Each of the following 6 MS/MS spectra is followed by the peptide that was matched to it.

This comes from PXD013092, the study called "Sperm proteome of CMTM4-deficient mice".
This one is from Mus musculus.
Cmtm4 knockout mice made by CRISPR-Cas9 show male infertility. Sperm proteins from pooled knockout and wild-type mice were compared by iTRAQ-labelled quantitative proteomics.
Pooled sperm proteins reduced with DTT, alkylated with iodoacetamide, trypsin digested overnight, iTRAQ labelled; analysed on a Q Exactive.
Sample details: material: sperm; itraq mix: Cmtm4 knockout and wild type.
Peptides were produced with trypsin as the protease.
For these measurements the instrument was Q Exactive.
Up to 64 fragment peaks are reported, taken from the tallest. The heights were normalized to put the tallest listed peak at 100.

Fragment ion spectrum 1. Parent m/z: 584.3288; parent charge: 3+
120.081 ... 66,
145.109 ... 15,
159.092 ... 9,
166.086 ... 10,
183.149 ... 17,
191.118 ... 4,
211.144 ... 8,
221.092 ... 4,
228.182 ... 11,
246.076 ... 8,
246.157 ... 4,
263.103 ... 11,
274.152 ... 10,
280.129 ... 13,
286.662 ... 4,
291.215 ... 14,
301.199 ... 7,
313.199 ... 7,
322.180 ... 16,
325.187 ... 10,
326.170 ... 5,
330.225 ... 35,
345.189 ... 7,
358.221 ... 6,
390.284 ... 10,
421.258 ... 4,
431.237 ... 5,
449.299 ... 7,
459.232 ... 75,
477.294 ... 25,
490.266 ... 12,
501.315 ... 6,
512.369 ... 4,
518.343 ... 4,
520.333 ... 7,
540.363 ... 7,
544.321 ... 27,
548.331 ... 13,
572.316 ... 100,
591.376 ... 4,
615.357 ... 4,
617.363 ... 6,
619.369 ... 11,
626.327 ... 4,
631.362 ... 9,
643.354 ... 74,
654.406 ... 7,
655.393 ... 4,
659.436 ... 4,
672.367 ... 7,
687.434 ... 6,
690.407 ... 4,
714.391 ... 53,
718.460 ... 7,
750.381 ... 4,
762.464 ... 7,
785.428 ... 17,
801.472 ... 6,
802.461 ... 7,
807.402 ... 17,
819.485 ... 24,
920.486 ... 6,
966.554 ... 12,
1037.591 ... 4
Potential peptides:
1. [iTRAQ4plex]-EANLAAAFGK[iTRAQ4plex]PINF, very high
Formula: C76[13C]6H127N19[15N]2O21
Calculated monoisotopic mass: 1749.9657 Da
Precursor error: -0.7 ppm
Residues whose order the peaks leave open: P11-I12
Fragment annotation:
120.08	F immonium
145.11	tag ion
166.09	y(1)
183.15	int. PI-CO
211.14	int. PI
246.16	a(1)
263.10	y(2)-NH3
274.15	b(1)
280.13	y(2)
325.19	int. PIN
330.23	int. GK[iTRAQ4plex]
345.19	b(2)
431.24	a(3)
459.23	b(3)
477.29	int. FGK[iTRAQ4plex]
490.27	y(4)
540.36	int. GK[iTRAQ4plex]PI
544.32	a(4)
548.33	int. AFGK[iTRAQ4plex]
572.32	b(4)
615.36	a(5)
626.33	b(5)-NH3
631.36	b(10)^2+
643.35	b(5)
714.39	b(6)
762.46	y(5)
785.43	b(7)
802.46	y(6)-NH3
819.49	y(6)
966.55	y(7)
1037.59	y(8)

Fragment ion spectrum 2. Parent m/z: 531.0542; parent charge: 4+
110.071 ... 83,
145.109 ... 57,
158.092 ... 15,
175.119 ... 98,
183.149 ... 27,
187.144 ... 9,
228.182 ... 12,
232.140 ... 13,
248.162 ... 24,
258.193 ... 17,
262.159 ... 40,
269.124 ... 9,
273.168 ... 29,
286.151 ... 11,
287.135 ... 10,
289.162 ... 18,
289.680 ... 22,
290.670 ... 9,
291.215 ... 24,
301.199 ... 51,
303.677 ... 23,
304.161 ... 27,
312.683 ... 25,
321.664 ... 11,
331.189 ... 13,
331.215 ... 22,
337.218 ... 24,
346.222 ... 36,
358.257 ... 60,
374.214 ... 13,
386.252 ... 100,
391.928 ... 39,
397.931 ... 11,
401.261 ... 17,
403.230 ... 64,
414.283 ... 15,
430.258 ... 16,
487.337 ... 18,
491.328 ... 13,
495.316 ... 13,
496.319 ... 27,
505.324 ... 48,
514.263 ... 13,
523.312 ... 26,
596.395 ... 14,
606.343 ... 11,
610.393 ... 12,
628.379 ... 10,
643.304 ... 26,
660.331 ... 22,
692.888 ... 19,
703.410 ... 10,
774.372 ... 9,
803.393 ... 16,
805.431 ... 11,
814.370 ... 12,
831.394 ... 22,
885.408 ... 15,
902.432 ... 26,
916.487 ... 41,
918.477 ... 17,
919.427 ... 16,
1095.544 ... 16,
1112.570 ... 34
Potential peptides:
1. [iTRAQ4plex]-AGIHTIK[iTRAQ4plex]PIAGNQEVER, very high
Formula: C87[13C]6H157N27[15N]2O27
Calculated monoisotopic mass: 2120.1946 Da
Precursor error: -3.2 ppm
Residues whose order the peaks leave open: A1-G2, P8-I9, Q13-E14
Fragment annotation:
110.07	H immonium
145.11	tag ion
158.09	y(1)-NH3
175.12	y(1)
262.16	b(4)^2+
273.17	b(2)
286.15	y(2)-H2O
287.14	y(2)-NH3
303.68	b(5)-H2O^2+
304.16	y(2)
312.68	b(5)^2+
321.66	y(5)-H2O^2+
337.22	b(7)^3+
358.26	a(3)
386.25	b(3)
403.23	y(3)
487.34	int. TIK[iTRAQ4plex]
495.32	a(4)
496.32	b(7)-H2O^2+
505.32	b(7)^2+
514.26	y(4)-H2O
523.31	b(4)
606.34	b(5)-H2O
610.39	b(9)^2+
643.30	y(5)-NH3
660.33	y(5)
692.89	y(11)^2+
774.37	y(6)
814.37	y(7)-NH3
831.39	y(7)
885.41	y(8)-NH3
902.43	y(8)
1095.54	y(10)-NH3
1112.57	y(10)

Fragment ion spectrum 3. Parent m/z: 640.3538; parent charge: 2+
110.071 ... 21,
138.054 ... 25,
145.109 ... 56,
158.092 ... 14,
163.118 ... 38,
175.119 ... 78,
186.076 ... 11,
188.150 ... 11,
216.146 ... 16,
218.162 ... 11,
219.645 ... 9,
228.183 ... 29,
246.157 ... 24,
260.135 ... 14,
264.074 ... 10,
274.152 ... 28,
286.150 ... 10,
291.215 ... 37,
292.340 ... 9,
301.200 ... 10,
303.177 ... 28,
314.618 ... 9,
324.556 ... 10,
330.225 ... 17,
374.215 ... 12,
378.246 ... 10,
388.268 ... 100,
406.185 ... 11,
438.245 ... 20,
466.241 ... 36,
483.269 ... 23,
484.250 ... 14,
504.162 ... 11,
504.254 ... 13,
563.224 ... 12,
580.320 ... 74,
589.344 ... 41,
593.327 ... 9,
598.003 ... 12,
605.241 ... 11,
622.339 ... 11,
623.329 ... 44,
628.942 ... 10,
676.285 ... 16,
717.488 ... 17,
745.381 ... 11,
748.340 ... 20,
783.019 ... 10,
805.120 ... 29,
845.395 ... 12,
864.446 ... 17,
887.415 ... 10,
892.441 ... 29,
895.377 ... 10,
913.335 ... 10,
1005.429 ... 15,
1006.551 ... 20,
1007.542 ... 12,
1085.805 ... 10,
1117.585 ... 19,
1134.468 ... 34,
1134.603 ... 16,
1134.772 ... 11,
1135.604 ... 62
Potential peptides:
1. [iTRAQ4plex]-EC[Carbamidomethyl]EGK[iTRAQ4plex]PK[iTRAQ4plex], high
Formula: C46[13C]9H94N13[15N]3O16S
Calculated monoisotopic mass: 1278.6967 Da
Precursor error: -2.9 ppm
Residues whose order the peaks leave open: C2-E3, G4-K5
Fragment annotation:
145.11	tag ion
246.16	a(1)
274.15	b(1)
291.22	y(1)
388.27	y(2)
406.19	a(2)
563.22	b(3)
717.49	y(4)
864.45	a(5)
892.44	b(5)
1006.55	y(6)

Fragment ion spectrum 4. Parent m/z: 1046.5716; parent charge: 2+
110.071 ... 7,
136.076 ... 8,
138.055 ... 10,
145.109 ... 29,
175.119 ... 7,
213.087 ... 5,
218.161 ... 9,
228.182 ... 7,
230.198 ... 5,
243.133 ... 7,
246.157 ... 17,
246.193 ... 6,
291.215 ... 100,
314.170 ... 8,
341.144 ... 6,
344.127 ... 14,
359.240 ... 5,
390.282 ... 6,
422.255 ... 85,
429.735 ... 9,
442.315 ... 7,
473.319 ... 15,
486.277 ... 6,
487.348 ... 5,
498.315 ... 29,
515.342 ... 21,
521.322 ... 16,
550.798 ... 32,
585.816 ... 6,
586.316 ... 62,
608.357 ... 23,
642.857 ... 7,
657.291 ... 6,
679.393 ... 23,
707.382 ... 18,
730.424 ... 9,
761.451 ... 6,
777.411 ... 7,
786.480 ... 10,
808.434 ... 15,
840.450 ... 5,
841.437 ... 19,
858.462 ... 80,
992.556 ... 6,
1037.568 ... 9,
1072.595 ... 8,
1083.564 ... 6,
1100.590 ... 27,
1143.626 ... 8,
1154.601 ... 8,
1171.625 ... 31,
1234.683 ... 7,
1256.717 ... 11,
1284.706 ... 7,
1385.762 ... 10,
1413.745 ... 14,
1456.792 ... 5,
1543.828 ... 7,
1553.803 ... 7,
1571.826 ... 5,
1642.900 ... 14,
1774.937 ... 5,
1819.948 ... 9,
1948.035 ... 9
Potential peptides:
1. [iTRAQ4plex]-TIRPMDIEAIEASVMK[iTRAQ4plex], very high
Formula: C85[13C]6H158N22[15N]2O27S2
Calculated monoisotopic mass: 2091.1312 Da
Precursor error: -1.2 ppm
Residues whose order the peaks leave open: P4-D6, I7-E8
Fragment annotation:
145.11	tag ion
218.16	a(1)
243.13	int. IE
246.16	b(1)
291.22	y(1)
314.17	int. IEA
344.13	int. PMD
359.24	b(2)
422.26	y(2)
487.35	a(3)
498.32	b(3)-NH3
515.34	b(3)
521.32	y(3)
550.80	b(8)^2+
586.32	b(9)^2+
608.36	y(4)
642.86	b(10)^2+
657.29	int. PMDIEA
679.39	y(5)
707.38	b(11)^2+
777.41	b(13)-H2O^2+
808.43	y(6)
840.45	b(6)-H2O
841.44	b(6)-NH3
858.46	b(6)
992.56	y(8)
1037.57	parent-H2O^2+
1072.60	a(8)
1083.56	b(8)-NH3
1100.59	b(8)
1143.63	a(9)
1154.60	b(9)-NH3
1171.63	b(9)
1234.68	y(10)
1256.72	a(10)
1284.71	b(10)
1385.76	a(11)
1413.75	b(11)
1543.83	a(13)
1553.80	b(13)-H2O
1571.83	b(13)

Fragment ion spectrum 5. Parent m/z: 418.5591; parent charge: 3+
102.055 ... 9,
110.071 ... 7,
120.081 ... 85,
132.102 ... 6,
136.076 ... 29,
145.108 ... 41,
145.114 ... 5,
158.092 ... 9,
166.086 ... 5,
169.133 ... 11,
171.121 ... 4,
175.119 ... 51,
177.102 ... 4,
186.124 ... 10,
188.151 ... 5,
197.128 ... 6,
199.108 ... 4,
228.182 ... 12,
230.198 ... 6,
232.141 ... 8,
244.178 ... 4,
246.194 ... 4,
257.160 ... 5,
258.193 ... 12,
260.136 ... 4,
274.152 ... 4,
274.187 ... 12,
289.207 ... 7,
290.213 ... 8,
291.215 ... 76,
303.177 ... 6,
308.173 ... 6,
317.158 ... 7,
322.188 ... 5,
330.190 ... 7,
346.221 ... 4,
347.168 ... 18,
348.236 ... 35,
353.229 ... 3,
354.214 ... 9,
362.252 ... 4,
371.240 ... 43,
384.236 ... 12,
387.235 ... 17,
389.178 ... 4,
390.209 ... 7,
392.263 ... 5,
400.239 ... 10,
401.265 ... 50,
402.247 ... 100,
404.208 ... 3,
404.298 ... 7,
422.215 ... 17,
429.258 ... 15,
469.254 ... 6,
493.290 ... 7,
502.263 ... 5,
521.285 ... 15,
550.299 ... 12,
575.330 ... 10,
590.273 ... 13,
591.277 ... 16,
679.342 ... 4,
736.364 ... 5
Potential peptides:
1. [iTRAQ4plex]-LEYEGFPVR, very high
Formula: C56[13C]3H88N13[15N]O16
Calculated monoisotopic mass: 1252.6574 Da
Precursor error: -1.5 ppm
Residues whose order the peaks leave open: none
Fragment annotation:
102.06	E immonium
120.08	F immonium
136.08	Y immonium
145.11	tag ion
158.09	y(1)-NH3
175.12	y(1)
186.12	y(3)^2+
230.20	a(1)
257.16	y(2)-NH3
258.19	b(1)
274.19	y(2)
353.23	y(3)-H2O
354.21	y(3)-NH3
371.24	y(3)
387.24	b(2)
550.30	b(3)
575.33	y(5)
679.34	b(4)
736.36	b(5)

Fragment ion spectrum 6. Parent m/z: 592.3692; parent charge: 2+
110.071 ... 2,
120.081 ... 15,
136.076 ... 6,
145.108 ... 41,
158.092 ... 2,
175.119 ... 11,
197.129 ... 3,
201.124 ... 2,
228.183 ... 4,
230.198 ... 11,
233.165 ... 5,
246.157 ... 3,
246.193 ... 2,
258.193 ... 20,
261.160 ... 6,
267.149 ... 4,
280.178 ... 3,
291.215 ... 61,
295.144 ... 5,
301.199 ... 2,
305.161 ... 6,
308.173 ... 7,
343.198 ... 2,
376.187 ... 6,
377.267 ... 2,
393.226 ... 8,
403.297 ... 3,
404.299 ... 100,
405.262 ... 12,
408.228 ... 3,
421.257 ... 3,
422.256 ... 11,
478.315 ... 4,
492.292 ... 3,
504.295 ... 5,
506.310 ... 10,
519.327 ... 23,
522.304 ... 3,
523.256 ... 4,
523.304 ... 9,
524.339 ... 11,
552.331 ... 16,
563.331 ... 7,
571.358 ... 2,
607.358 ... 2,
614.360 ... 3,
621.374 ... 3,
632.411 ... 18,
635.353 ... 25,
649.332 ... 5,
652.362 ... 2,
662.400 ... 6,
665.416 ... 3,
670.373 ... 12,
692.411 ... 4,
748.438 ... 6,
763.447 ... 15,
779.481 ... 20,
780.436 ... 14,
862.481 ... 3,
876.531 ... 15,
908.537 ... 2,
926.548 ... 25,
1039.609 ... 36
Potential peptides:
1. [iTRAQ4plex]-LFFLDLK[iTRAQ4plex], very high
Formula: C54[13C]6H94N10[15N]2O12
Calculated monoisotopic mass: 1182.7256 Da
Precursor error: -1.5 ppm
Residues whose order the peaks leave open: none
Fragment annotation:
120.08	F immonium
145.11	tag ion
230.20	a(1)
233.17	int. FL-CO
258.19	b(1)
261.16	int. FL
267.15	int. FF-CO
291.22	y(1)
295.14	int. FF
376.19	int. FLD
377.27	a(2)
404.30	y(2)
405.26	b(2)
408.23	int. FFL
519.33	y(3)
523.26	int. FFLD
524.34	a(3)
552.33	b(3)
632.41	y(4)
665.42	b(4)
779.48	y(5)
780.44	b(5)
908.54	y(6)-H2O
926.55	y(6)